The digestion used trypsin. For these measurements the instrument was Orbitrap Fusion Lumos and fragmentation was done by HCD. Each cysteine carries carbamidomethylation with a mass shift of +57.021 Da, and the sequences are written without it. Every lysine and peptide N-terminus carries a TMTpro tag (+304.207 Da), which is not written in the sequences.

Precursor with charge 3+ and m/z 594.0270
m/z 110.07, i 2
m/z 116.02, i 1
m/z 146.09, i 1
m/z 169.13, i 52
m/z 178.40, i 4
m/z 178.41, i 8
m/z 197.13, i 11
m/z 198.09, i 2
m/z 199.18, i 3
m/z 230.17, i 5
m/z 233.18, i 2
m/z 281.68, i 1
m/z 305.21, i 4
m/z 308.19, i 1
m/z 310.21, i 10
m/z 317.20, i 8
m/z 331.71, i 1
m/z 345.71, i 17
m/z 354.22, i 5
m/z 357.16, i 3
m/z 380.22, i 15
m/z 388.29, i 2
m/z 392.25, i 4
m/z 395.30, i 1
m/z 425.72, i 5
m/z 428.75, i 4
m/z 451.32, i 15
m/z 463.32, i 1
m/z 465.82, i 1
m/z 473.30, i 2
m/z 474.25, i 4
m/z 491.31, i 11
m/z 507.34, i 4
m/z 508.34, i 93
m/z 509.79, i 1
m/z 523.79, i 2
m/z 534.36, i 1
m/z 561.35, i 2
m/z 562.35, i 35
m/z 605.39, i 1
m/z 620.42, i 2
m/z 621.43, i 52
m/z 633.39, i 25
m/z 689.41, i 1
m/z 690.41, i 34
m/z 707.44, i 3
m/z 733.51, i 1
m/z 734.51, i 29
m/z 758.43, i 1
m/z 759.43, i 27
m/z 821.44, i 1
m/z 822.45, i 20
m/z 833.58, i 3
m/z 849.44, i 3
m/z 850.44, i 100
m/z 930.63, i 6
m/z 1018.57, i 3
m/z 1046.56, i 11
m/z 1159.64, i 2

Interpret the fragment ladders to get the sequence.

Taking the precursor at m/z 594.0270 with its charge of 3+, we get a neutral mass of 1779.059 Da.

In the y series, reading runs from the C-terminus and begins at water plus a proton (19.018):
y1 451.32: +432.30 = K(+304.21)
y2 508.34: +57.02 = G
y3 621.43: +113.09 = L/I
y4 734.51: +113.08 = L/I
y5 833.58: +99.07 = V
y6 930.63: +97.05 = P
Remainder from the last y ion to MH+: 849.44 = residues not identified by this step

In the b series, reading runs from the N-terminus and begins at a proton (1.007):
b1 392.25: +391.24 = S with the terminal +304.21
b2 491.31: +99.06 = V
b3 562.35: +71.04 = A
b4 633.39: +71.04 = A
b5 690.41: +57.02 = G
b6 850.44: +160.03 = C(+57.02)
b8 1046.56: +196.12 = possibly P + V
b9 1159.64: +113.08 = L/I
MH+ - H2O - last b ion: 602.42 = residues not identified by this step

This spectrum was matched to SVAAGCPVLLGK, which has a computed mass of 1779.057 Da. These steps cannot tell L from I.

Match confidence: 99%
Annotation: 451.32 [y1] | 508.34 [y2] | 621.43 [y3] | 734.51 [y4] | 833.58 [y5] | 930.63 [y6] | 465.82 [y6^2+] | 392.25 [b1] | 491.31 [b2] | 562.35 [b3] | 633.39 [b4] | 690.41 [b5] | 850.44 [b6] | 1046.56 [b8] | 1159.64 [b9] | 473.30 [b2-18] | 463.32 [a2] | 534.36 [a3] | 605.39 [a4] | 822.45 [a6] | 1018.57 [a8] | 169.13 [internal PV-28] | 197.13 [internal PV] | 310.21 [internal PVL] | 357.16 [internal CPV] | 305.21 [intact tag]